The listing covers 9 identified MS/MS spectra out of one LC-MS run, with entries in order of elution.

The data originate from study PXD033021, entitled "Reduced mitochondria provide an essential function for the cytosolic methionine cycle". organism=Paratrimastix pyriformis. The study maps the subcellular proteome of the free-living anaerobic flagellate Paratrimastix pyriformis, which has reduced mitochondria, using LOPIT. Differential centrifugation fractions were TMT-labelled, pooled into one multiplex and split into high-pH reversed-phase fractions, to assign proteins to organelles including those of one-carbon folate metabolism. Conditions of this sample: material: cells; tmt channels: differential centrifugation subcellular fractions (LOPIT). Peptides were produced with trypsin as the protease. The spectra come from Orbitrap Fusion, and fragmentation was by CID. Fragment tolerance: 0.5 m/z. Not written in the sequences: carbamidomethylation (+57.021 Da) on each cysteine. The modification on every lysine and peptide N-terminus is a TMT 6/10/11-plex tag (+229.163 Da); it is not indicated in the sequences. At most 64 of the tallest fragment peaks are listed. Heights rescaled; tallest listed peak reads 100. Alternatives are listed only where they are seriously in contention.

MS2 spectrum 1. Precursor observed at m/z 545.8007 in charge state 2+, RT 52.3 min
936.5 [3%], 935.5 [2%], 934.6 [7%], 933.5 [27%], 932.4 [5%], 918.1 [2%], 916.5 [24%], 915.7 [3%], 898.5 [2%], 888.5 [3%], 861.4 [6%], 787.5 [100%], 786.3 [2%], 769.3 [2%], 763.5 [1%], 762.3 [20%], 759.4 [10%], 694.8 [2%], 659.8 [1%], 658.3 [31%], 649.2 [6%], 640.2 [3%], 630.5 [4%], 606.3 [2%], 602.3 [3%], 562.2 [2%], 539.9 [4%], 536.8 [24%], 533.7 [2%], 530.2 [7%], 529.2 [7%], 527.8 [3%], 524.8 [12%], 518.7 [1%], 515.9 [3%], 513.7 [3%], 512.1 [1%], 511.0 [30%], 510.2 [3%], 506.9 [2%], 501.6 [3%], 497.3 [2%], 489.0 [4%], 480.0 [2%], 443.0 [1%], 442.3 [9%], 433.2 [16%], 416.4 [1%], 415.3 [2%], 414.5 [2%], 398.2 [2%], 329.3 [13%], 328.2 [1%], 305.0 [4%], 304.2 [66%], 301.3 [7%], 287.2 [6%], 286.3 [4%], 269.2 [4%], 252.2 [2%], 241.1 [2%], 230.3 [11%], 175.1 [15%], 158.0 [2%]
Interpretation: VLSEEER, 0.99
Mods: only the fixed ones
Bond coverage: 6 of 6
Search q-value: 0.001
Protein match: Flagellar associated protein (PAPYR_10843, A0ABQ8U541)
Organism: Paratrimastix pyriformis
Neutral mass: 1089.587 Da
Assignments: 787.5 b5 | 304.2 y2 | 658.3 b4 | 916.5 b6 | 536.8 p-H2O++ | 762.3 y6 | 433.2 y3 | 175.1 y1 | 329.3 b1 | 759.4 a5 | 442.3 b2 | 529.2 b3 | 301.3 a1 | 649.2 y5 | 287.2 y2-NH3 | 630.5 a4 | 888.5 a6 | 763.5 y6 isotope

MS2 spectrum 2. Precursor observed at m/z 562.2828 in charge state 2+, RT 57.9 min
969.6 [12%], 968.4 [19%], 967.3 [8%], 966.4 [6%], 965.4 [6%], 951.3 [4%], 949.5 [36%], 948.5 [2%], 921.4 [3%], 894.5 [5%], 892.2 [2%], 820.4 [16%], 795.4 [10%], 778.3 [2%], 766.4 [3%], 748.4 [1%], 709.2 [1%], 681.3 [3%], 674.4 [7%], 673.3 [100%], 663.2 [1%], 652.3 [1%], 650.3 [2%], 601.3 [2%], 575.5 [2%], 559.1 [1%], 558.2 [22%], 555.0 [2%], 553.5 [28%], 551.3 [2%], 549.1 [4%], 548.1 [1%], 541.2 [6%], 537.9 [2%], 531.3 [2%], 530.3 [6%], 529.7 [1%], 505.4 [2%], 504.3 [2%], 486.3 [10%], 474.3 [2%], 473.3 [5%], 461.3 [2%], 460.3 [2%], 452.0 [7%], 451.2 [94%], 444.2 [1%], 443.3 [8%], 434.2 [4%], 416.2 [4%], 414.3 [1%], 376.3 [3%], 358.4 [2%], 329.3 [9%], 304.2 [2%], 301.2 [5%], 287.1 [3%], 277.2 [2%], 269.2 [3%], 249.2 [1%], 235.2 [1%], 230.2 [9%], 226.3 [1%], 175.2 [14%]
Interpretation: VNDDFER, 0.99
Mods: only the fixed ones
Bond coverage: 6 of 6
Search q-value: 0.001
Protein match: Uncharacterized protein (PAPYR_6354, A0ABQ8UFN8)
Organism: Paratrimastix pyriformis
Neutral mass: 1122.551 Da
Assignments: 673.3 b4 | 451.2 y3 | 949.5 b6 | 553.5 p-H2O++ | 558.2 b3 | 820.4 b5 | 175.2 y1 | 795.4 y6 | 329.3 b1 | 443.3 b2 | 674.4 b4 isotope | 452.0 y3 isotope | 541.2 b3-NH3 | 530.3 a3 | 301.2 a1 | 434.2 y3-NH3 | 921.4 a6 | 287.1 y2-NH3 | 681.3 y5 | 559.1 b3 isotope | 444.2 b2 isotope

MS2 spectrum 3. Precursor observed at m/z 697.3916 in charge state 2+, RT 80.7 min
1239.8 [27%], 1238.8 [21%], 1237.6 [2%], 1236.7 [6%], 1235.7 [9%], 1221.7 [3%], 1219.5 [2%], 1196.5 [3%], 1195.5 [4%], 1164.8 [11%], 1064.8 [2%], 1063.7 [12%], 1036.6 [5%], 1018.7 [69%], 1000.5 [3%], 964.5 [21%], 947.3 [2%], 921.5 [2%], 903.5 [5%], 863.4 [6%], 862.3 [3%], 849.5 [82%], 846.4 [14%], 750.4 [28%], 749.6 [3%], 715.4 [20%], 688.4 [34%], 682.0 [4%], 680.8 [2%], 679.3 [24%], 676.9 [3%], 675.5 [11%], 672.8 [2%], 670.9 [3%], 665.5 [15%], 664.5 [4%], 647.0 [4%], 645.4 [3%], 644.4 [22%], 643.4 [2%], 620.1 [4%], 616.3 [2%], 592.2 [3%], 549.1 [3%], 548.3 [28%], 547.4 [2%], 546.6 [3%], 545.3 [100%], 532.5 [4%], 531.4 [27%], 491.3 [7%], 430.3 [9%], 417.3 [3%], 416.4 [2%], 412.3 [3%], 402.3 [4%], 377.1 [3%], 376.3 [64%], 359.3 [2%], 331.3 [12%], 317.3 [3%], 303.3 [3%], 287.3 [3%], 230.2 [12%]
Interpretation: TVDVAMGDK, 0.99
Mods: only the fixed ones
Bond coverage: 8 of 8
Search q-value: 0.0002
Protein match: Ribosomal protein L28 (PAPYR_7201, A0ABQ8UG46)
Organism: Paratrimastix pyriformis
Neutral mass: 1392.769 Da
Assignments: 545.3 b3 | 849.5 y6 | 1018.7 b8 | 376.3 y1 | 688.4 p-H2O++ | 548.3 y3 | 750.4 y5 | 679.3 y4 | 644.4 b4 | 964.5 y7 | 715.4 b5 | 846.4 b6 | 1063.7 y8 | 331.3 b1 | 430.3 b2 | 491.3 y2 | 903.5 b7 | 402.3 a2 | 645.4 b4 isotope | 377.1 y1 isotope | 549.1 y3 isotope | 412.3 b2-H2O | 303.3 a1 | 1000.5 b8-H2O | 359.3 y1-NH3 | 1064.8 y8 isotope

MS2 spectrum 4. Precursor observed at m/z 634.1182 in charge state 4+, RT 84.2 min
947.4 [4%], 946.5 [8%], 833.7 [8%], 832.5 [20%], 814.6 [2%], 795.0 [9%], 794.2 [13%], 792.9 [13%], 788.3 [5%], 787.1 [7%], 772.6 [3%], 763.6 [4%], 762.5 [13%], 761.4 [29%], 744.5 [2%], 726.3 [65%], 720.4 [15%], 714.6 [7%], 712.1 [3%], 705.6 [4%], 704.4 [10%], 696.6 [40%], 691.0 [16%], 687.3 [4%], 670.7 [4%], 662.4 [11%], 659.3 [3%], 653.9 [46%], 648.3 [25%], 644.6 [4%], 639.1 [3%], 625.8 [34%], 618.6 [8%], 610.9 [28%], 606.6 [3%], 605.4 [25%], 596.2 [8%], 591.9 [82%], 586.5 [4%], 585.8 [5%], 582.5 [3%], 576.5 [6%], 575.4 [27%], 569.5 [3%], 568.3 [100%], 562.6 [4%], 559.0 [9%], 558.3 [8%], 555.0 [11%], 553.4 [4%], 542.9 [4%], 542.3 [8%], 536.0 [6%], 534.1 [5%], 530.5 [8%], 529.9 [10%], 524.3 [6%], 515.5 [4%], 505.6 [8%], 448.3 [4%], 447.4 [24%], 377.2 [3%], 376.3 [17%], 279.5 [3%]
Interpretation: KFGFAVTIQHNAGEQAK, 0.99
Mods: only the fixed ones
Bond coverage: 12 of 16
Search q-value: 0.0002
Protein match: NAD(P) transhydrogenase, mitochondrial (PAPYR_8461, B0F474)
Organism: Paratrimastix pyriformis
Neutral mass: 2532.444 Da
Assignments: 568.3 b11+++ | 591.9 b12+++ | 726.3 b9++ | 653.9 b14+++ or y10-H2O++ | 696.6 b15+++ | 761.4 y5 | 610.9 b13+++ | 575.4 y3 | 605.4 b7++ | 447.4 y2 | 832.5 y6 | 376.3 y1 | 720.4 b16+++ | 762.5 y5 isotope | 555.0 b6++ | 662.4 b8++ | 704.4 y4 | 505.6 b5++ | 558.3 y3-NH3 | 542.3 y8++ | 946.5 y7 | 576.5 y3 isotope | 448.3 y2 isotope | 947.4 y7 isotope | 377.2 y1 isotope

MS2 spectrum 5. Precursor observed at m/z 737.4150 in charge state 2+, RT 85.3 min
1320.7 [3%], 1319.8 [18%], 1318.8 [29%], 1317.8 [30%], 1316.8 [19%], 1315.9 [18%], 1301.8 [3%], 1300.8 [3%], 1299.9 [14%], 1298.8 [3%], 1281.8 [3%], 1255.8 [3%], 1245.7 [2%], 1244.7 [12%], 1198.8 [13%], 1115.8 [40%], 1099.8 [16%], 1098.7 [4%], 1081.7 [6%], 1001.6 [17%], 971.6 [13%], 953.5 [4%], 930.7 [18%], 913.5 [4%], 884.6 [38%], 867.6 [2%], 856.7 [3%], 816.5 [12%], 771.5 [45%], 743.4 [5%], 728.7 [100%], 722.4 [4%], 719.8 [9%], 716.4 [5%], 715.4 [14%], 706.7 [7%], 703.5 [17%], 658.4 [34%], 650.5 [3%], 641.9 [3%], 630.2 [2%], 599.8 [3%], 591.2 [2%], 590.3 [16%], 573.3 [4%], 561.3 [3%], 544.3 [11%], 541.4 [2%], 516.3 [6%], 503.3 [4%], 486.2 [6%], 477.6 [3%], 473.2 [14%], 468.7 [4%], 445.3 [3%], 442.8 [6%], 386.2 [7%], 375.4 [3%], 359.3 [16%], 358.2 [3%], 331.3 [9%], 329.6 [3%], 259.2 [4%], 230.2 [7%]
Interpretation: ENANLLSQVTR, 0.99
Mods: only the fixed ones
Bond coverage: 10 of 10
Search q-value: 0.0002
Protein match: PH domain-containing protein (PAPYR_1382, A0ABQ8UVQ2)
Organism: Paratrimastix pyriformis
Neutral mass: 1472.815 Da
Assignments: 728.7 p-H2O++ | 771.5 b5 | 1115.8 y10 | 884.6 b6 | 658.4 b4 | 930.7 y8 | 703.5 y6 | 1001.6 y9 | 1099.8 b8 | 359.3 b1 | 590.3 y5 | 1299.9 b10 | 473.2 b2 | 971.6 b7 | 1198.8 b9 | 816.5 y7 | 544.3 b3 | 331.3 a1 | 1081.7 b8-H2O | 516.3 a3 | 953.5 b7-H2O | 503.3 y4 | 913.5 y8-NH3 | 1098.7 y10-NH3 | 259.2 y2-NH3 | 856.7 a6 | 445.3 a2 | 1281.8 b10-H2O | 1300.8 b10 isotope | 375.4 y3 | 358.2 y3-NH3 | 867.6 b6-NH3 | 591.2 y5 isotope

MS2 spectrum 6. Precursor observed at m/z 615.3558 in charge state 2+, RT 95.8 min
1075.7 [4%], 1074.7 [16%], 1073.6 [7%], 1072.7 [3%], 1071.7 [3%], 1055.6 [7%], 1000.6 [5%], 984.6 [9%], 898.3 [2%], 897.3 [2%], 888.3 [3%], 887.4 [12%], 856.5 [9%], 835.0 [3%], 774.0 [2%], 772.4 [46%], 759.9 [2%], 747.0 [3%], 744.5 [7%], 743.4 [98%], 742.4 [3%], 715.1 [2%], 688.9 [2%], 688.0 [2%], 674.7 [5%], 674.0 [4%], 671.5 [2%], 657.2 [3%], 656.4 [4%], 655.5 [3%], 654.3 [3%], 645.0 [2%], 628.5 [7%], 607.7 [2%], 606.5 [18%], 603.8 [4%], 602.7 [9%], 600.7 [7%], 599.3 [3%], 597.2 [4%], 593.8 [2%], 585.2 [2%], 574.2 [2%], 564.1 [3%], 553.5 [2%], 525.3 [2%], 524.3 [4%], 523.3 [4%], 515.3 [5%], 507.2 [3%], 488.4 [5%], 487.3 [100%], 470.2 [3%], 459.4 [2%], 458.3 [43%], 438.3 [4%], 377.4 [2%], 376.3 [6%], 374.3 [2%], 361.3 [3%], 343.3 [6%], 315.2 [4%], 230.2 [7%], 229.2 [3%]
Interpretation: LDGIDLQAR, 0.99
Mods: only the fixed ones
Bond coverage: 8 of 8
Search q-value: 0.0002
Protein match: COP9 signalosome complex subunit 5 (PAPYR_10535, A0ABQ8U5U2)
Organism: Paratrimastix pyriformis
Neutral mass: 1228.697 Da
Assignments: 487.3 y4 | 743.4 b5 | 772.4 y7 | 458.3 b2 | 606.5 p-H2O++ | 887.4 y8 | 984.6 b7 | 856.5 b6 | 1055.6 b8 | 744.5 b5 isotope | 628.5 b4 | 343.3 b1 | 515.3 b3 | 488.4 y4 isotope | 315.2 a1 | 888.3 y8 isotope | 229.2 y2-NH3 | 459.4 b2 isotope | 374.3 y3

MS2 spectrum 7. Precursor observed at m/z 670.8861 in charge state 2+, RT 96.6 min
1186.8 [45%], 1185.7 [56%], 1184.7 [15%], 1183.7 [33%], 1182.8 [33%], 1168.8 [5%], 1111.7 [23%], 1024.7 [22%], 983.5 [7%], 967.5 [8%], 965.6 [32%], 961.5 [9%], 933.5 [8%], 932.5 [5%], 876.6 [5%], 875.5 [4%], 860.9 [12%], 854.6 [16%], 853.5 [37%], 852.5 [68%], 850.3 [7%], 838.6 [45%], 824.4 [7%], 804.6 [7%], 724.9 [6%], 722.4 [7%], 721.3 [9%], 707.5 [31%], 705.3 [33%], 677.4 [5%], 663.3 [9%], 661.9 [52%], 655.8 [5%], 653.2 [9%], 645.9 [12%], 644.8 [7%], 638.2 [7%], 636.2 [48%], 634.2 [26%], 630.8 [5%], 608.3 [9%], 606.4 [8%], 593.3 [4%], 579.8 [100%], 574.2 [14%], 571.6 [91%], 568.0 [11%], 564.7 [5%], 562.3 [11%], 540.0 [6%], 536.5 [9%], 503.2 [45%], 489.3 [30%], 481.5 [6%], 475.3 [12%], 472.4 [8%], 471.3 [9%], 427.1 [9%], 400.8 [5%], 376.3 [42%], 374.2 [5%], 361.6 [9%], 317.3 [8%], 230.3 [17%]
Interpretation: SGEMAFLK, 0.99
Mods: only the fixed ones
Bond coverage: 7 of 7
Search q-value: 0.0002
Protein match: Trafficking protein particle complex subunit (PAPYR_7295, A0ABQ8UDG2)
Organism: Paratrimastix pyriformis
Neutral mass: 1339.758 Da
Assignments: 852.5 b6 | 661.9 p-H2O++ | 503.2 b3 | 838.6 y5 | 376.3 y1 | 853.5 b6 isotope | 705.3 b5 | 965.6 b7 | 707.5 y4 | 489.3 y2 | 634.2 b4 | 1024.7 y7 | 475.3 a3 | 606.4 a4 | 317.3 b1 | 967.5 y6 | 824.4 a6 | 374.2 b2 | 677.4 a5

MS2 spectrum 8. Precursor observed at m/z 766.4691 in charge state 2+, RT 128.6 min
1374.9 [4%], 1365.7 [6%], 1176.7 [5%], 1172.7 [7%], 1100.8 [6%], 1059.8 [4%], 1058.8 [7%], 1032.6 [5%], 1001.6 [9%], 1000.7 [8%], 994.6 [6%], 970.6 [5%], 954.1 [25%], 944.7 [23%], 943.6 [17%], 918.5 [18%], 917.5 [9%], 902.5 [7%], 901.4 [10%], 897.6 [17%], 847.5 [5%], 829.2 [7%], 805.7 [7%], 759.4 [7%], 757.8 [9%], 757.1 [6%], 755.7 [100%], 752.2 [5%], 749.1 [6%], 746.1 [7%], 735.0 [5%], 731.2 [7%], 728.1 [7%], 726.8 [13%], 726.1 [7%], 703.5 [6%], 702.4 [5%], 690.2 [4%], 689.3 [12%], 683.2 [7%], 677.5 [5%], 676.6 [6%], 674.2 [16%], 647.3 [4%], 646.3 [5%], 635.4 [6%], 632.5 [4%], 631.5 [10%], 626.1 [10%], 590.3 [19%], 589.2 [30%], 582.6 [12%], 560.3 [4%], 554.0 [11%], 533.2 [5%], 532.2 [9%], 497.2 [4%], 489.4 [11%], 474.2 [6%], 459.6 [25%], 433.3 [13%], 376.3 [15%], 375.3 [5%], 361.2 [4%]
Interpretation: MIDGIAAVVGK, 0.99
Mods: only the fixed ones
Bond coverage: 10 of 10
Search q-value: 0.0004
Protein match: Esterase (PAPYR_9191, A0ABQ8UEH1)
Organism: Paratrimastix pyriformis
Neutral mass: 1530.924 Da
Assignments: 589.2 b3 | 943.6 y8 | 376.3 y1 | 433.3 y2 | 631.5 y4 | 901.4 b7 | 532.2 y3 | 757.8 p-H2O++ | 1000.7 b8 | 1058.8 y9 | 902.5 b7 isotope | 759.4 b5 | 474.2 b2 | 646.3 b4 | 702.4 y5 | 1059.8 y9 isotope | 632.5 y4 isotope | 361.2 b1

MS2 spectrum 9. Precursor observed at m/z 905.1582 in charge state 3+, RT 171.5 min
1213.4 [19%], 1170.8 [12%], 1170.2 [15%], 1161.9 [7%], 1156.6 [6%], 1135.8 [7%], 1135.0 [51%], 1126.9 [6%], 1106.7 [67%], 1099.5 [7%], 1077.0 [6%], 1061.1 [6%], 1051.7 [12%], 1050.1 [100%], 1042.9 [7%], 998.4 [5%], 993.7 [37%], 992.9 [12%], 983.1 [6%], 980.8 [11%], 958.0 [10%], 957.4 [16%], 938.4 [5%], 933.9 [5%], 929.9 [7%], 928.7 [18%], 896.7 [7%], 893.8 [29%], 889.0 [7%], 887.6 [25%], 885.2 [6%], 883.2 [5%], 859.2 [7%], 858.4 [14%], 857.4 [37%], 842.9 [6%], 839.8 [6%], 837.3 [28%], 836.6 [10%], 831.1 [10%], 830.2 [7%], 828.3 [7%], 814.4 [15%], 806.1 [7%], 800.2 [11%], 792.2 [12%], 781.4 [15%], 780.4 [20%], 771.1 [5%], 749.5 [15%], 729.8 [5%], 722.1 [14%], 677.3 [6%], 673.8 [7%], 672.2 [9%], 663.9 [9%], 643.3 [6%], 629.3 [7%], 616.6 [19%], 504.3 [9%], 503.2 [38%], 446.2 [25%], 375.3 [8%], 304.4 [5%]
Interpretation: AQDVEAGDGTTSVVIIAGALLGAAER, 0.90
Mods: only the fixed ones
Bond coverage: 12 of 25
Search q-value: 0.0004
Protein match: T-complex protein 1 subunit delta (PAPYR_8727, A0ABQ8UA52)
Organism: Paratrimastix pyriformis
Neutral mass: 2712.453 Da
Assignments: 1135.0 b22++ | 503.2 y5 | 857.4 y9 | 893.8 b16++ | 837.3 b15++ | 446.2 y4 | 780.4 b14++ | 616.6 y6 | 928.7 y10 | 957.4 b18++ | 1170.2 b23++ | 722.1 b13-H2O++ | 858.4 y9 isotope | 992.9 b19++ | 504.3 y5 isotope | 375.3 y3 | 643.3 b4 | 998.4 b8-NH3 | 771.1 y16++